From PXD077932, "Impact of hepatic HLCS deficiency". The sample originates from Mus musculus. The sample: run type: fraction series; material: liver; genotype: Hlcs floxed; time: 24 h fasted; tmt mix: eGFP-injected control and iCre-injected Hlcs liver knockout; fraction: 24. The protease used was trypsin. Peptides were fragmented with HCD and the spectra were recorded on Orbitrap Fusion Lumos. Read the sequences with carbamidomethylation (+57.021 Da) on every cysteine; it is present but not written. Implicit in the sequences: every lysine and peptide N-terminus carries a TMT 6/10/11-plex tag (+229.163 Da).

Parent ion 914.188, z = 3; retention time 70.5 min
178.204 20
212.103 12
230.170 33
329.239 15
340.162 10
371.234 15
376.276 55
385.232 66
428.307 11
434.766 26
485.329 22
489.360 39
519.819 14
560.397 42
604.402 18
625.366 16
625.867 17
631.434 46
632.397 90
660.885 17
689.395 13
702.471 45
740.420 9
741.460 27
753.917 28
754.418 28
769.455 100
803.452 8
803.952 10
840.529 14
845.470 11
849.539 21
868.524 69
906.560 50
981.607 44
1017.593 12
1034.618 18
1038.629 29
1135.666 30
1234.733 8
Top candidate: VVGFHVLGPNAGEVTQGFAAALK (secure)
Modifications: only the fixed ones
Molecular formula: C121[13C]8H204N30[15N]2O33
Calculated monoisotopic mass: 2739.5478 Da
Source protein: Thioredoxin reductase 1, cytoplasmic (Txnrd1, Q9JMH6)
Taxon: Mus musculus
Precursor neutral mass: 2739.542 Da
Order taken from the database: P9-N10
Fragment ions: 376.276 (y1) | 489.360 (y2) | 560.397 (y3) | 631.434 (y4) | 702.471 (y5) | 849.539 (y6) | 906.560 (y7) | 1034.618 (y8) | 1234.733 (y10) | 329.239 (b1) | 428.307 (b2) | 485.329 (b3) | 632.397 (b4) | 769.455 (b5) | 385.232 (b5++) | 868.524 (b6) | 434.766 (b6++) | 981.607 (b7) | 1038.629 (b8) | 519.819 (b8++) | 625.366 (b10++) | 660.885 (b11++) | 689.395 (b12++) | 753.917 (b13++) | 803.452 (b14++) | 1017.593 (y8-NH3) | 604.402 (a4) | 741.460 (a5) | 840.529 (a6) | 212.103 (int(PN)) | 340.162 (int(GPNA)) | 230.170 (whole tag) | 625.867 (b10++ 13C) | 754.418 (b13++ 13C) | 803.952 (b14++ 13C)